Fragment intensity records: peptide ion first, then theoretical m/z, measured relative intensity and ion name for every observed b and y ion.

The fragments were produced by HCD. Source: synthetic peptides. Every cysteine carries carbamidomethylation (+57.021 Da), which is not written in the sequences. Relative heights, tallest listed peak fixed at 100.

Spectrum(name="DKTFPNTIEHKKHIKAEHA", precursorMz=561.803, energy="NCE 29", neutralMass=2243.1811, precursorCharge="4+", x=[173.092, 227.114, 244.129, 278.148, 334.690, 345.177, 352.174, 356.156, 400.232, 402.698, 403.219, 427.194, 443.246, 467.267, 480.941, 492.245, 514.623, 526.279, 531.314, 552.637, 555.289, 563.974, 584.988, 599.844, 634.011, 656.338, 664.365, 667.694, 668.373, 673.365, 703.341, 719.052, 720.386, 720.907, 771.431, 804.389, 828.452, 876.979, 917.473, 933.526], h=[1, 6, 23, 1, 5, 8, 1, 1, 5, 5, 8, 5, 4, 4, 2, 9, 3, 2, 6, 2, 23, 4, 100, 17, 33, 4, 33, 34, 22, 3, 6, 2, 4, 13, 7, 7, 5, 38, 1, 2], label=["b3²⁺", "y2", "b2", "y5²⁺", "y6²⁺", "b3", "b6²⁺", "y3", "y10³⁺", "b7²⁺", "y7²⁺", "y4", "y11³⁺", "y8²⁺", "y12³⁺", "b4", "y13³⁺", "b13³⁺", "y9²⁺", "y14³⁺", "y5", "b14³⁺", "y15³⁺", "y10²⁺", "y16³⁺", "b11²⁺", "y11²⁺", "y17³⁺", "y6", "b17³⁺", "b6", "b18³⁺", "b12²⁺", "y12²⁺", "y13²⁺", "b7", "y14²⁺", "y15²⁺", "b8", "y8"])

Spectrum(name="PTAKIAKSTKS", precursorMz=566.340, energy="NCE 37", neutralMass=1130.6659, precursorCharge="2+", x=[106.050, 199.108, 234.145, 270.145, 398.240, 422.225, 431.771, 511.324, 513.819, 517.814, 550.320, 621.357, 734.441, 862.536, 933.573, 1034.620], h=[46, 88, 50, 30, 65, 38, 44, 33, 52, 35, 27, 100, 65, 49, 74, 34], label=["y1", "b2", "y2", "b3", "b4", "y4", "y8²⁺", "b5", "b10²⁺", "y10²⁺", "y5", "y6", "y7", "y8", "y9", "y10"])

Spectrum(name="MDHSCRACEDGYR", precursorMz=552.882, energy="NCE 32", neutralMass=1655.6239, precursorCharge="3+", x=[175.119, 247.075, 338.182, 384.134, 394.152, 395.204, 400.156, 429.671, 509.686, 510.231, 513.725, 574.208, 593.740, 631.196, 631.721, 637.256, 639.273, 660.232, 705.786, 763.299, 799.304, 870.341], h=[7, 4, 1, 9, 2, 29, 1, 2, 2, 7, 3, 1, 23, 1, 5, 100, 5, 4, 43, 35, 4, 4], label=["y1", "b2", "y2", "b3", "b6²⁺", "y3", "y6²⁺", "b7²⁺", "b8²⁺", "y4", "y8²⁺", "b9²⁺", "y9²⁺", "b5", "b10²⁺", "y10²⁺", "y5", "b11²⁺", "y11²⁺", "y12²⁺", "y6", "y7"])

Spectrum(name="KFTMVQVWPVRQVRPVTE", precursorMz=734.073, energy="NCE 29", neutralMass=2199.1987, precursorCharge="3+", x=[148.060, 249.108, 276.171, 377.218, 445.229, 508.259, 590.844, 607.327, 683.883, 733.417, 797.447, 800.445, 828.457, 834.454, 846.981, 912.501, 963.025, 1036.559], h=[25, 6, 11, 4, 3, 4, 7, 3, 10, 40, 31, 2, 2, 3, 28, 35, 100, 76], label=["y1", "y2", "b2", "b3", "y4", "b4", "y10²⁺", "b5", "y11²⁺", "y12²⁺", "y13²⁺", "b13²⁺", "y7", "b7", "y14²⁺", "y15²⁺", "y16²⁺", "y17²⁺"])

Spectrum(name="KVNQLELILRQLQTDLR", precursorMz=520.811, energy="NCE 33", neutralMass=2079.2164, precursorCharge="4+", x=[175.119, 228.171, 235.640, 252.642, 288.203, 292.182, 316.672, 342.214, 356.703, 373.214, 403.230, 413.245, 419.254, 470.272, 504.278, 515.294, 571.836, 583.356, 604.380, 628.378, 632.336, 651.381, 668.409, 684.920, 712.399, 724.951, 745.420, 749.441, 788.980, 805.983, 825.483, 873.479, 938.567], h=[7, 2, 3, 2, 100, 4, 1, 4, 7, 1, 6, 3, 1, 38, 21, 15, 100, 23, 3, 80, 8, 1, 9, 85, 31, 5, 1, 37, 1, 1, 18, 2, 1], label=["y1", "b2", "b4²⁺", "y4²⁺", "y2", "b5²⁺", "y5²⁺", "b3", "b6²⁺", "y6²⁺", "y3", "b7²⁺", "y10³⁺", "b4", "y4", "y8²⁺", "y9²⁺", "b5", "b10²⁺", "y10²⁺", "y5", "y16³⁺", "b11²⁺", "y11²⁺", "b6", "b12²⁺", "y6", "y12²⁺", "b13²⁺", "y13²⁺", "b7", "y7", "b8"])

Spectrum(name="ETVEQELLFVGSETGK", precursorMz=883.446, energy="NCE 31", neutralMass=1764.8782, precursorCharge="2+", x=[147.113, 204.134, 231.098, 305.182, 330.166, 434.225, 459.209, 521.257, 578.278, 677.346, 716.310, 824.415, 829.394, 937.499, 942.478, 1050.583, 1179.626, 1436.727], h=[24, 21, 32, 30, 23, 16, 13, 16, 100, 48, 14, 87, 13, 41, 18, 28, 13, 9], label=["y1", "y2", "b2", "y3", "b3", "y4", "b4", "y5", "y6", "y7", "b6", "y8", "b7", "y9", "b8", "y10", "y11", "y13"])